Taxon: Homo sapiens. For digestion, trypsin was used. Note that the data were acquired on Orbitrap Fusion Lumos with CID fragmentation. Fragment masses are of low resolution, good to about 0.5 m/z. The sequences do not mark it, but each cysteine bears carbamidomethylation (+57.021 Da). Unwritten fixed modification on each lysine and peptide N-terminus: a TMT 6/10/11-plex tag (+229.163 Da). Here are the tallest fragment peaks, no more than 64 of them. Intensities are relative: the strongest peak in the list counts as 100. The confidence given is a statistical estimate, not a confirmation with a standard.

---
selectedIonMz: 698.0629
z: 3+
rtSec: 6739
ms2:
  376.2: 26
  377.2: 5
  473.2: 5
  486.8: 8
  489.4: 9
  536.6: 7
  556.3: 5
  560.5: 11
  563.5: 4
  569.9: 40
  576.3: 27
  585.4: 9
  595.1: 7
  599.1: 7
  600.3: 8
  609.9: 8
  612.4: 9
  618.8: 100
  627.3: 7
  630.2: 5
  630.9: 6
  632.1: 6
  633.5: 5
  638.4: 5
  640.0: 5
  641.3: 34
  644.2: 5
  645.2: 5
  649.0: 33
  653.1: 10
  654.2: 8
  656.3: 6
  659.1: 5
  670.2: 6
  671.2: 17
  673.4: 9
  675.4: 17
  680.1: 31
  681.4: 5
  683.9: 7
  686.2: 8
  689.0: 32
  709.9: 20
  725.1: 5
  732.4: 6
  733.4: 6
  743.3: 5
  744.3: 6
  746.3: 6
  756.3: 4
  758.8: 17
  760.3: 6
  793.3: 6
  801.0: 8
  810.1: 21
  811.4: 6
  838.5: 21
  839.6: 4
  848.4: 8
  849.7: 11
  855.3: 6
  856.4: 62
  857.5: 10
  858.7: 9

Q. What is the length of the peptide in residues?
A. A total of 15 residues.

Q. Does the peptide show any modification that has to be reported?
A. Yes, list phosphorylation on S8.

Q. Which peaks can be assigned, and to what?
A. 376.2 = y1; 489.4 = y2; 576.3 = y3; 746.3 = y5; 486.8 = y7 2+; 618.8 = y9 2+; 675.4 = y10 2+; 656.3 = b4; 743.3 = b5; 856.4 = b6; 758.8 = b12 2+; 838.5 = b6-H2O; 810.1 = b14-H3PO4 2+; 560.5 = b9-H3PO4 2+ or b8 2+; 569.9 = y9-H3PO4 2+ or y8 2+; 709.9 = b12-H3PO4 2+ or y11-H2O 2+; 377.2 = y1 isotope; 839.6 = b6-H2O isotope; 857.5 = b6 isotope

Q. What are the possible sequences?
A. EIALSLPS(ph)PEGLSLK
Match confidence: 0.99

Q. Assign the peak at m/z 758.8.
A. The signal at m/z 758.8 corresponds to b12 2+, namely the first 12 residues (EIALSLPSPEGL), charge 2+.